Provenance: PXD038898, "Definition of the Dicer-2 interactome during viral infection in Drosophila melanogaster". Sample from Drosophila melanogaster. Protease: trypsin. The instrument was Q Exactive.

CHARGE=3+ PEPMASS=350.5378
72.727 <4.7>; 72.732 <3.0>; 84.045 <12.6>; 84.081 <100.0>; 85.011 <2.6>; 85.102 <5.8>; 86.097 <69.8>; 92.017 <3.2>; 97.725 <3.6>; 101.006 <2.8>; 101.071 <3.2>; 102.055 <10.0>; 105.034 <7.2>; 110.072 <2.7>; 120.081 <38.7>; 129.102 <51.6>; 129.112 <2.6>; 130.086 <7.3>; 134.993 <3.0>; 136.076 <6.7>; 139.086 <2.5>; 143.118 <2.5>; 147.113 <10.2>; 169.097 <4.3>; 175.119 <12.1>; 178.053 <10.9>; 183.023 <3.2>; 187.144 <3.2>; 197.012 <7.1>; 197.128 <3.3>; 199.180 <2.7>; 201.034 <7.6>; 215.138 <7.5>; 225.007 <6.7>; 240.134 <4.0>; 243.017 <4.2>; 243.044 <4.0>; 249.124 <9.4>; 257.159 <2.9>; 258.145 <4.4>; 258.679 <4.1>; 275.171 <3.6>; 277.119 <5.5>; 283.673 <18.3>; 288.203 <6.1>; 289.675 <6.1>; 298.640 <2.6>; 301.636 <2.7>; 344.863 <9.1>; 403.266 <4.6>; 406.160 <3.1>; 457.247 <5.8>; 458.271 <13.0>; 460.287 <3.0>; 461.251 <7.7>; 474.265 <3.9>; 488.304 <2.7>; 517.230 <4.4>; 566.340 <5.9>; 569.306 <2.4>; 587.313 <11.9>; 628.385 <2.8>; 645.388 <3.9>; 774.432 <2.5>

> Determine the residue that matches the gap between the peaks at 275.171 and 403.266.
Observed 128.095, residue mass 128.095, matched to lysine (K).

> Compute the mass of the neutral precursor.
1048.592 Da, found by subtracting 1.00728 from the m/z and multiplying the difference by 3.

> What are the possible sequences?
KFEELKQK (confidence 0.99)

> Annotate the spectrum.
E-H2O immonium	84.045
K-NH3 immonium	84.081
L/I immonium	86.097
Q immonium	101.071
E immonium	102.055
F immonium	120.081
y1-H2O	129.102
y1-NH3	130.086
y1	147.113
y2-H2O	257.159
y2-NH3	258.145
y4^2	258.679
y2	275.171
precursor-NH3^3	344.863
y3	403.266
FEE internal	406.160
y7^2	461.251
b4-NH3	517.230
y5	645.388
y6	774.432